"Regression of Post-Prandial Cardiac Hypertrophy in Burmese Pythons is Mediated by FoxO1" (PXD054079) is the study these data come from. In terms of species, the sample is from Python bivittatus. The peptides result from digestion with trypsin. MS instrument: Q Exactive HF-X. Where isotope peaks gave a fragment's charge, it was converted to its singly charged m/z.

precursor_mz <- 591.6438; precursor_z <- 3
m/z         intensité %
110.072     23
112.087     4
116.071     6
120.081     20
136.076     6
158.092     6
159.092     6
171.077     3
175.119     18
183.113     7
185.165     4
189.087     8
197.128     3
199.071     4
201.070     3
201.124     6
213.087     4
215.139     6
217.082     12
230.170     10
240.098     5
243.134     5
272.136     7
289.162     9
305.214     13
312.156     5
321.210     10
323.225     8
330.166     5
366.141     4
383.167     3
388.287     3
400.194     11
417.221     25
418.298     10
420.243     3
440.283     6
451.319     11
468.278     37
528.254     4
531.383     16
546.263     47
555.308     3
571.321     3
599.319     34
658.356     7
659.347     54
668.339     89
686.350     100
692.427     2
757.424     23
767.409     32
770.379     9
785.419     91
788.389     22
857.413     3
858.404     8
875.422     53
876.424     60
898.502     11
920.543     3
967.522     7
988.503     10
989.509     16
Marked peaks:
imm. R-NH3 112.087
imm. Y 136.076
y1-NH3 158.092
y1 175.119
internal IS-H2O 183.113
internal SE-CO 189.087
internal SE-H2O 199.071
internal IS 201.124
internal EL-CO 215.139
internal SE 217.082
internal EL 243.134
y2-NH3 272.136
y2 289.162
intact tag 305.214
internal ISE-H2O 312.156
internal ISE 330.166
y3-NH3 400.194
y3 417.221
a1 440.283
b1 468.278
y4-H2O 528.254
y4 546.263
a2 571.321
b2 599.319
a3 658.356
y5 659.347
b3-H2O 668.339
b3 686.350
a4 757.424
b4-H2O 767.409
y6-H2O 770.379
b4 785.419
y6 788.389
y7-H2O 857.413
y7-NH3 858.404
y7 875.422
b5 898.502
b6-H2O 967.522
y8 988.503
Proposed peptides:
1. [TMTpro]-YMSVISELEQNR (prob. 0.99)
Chemical formula: C70[13C]7H126N18[15N]2O25S
Precursor mass error: -0.2 ppm
Backbone bonds with an ion: 11 of 11
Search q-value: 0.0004
Taxon: Python bivittatus
Measured neutral mass: 1771.910 Da
Residues the ladder does not order: none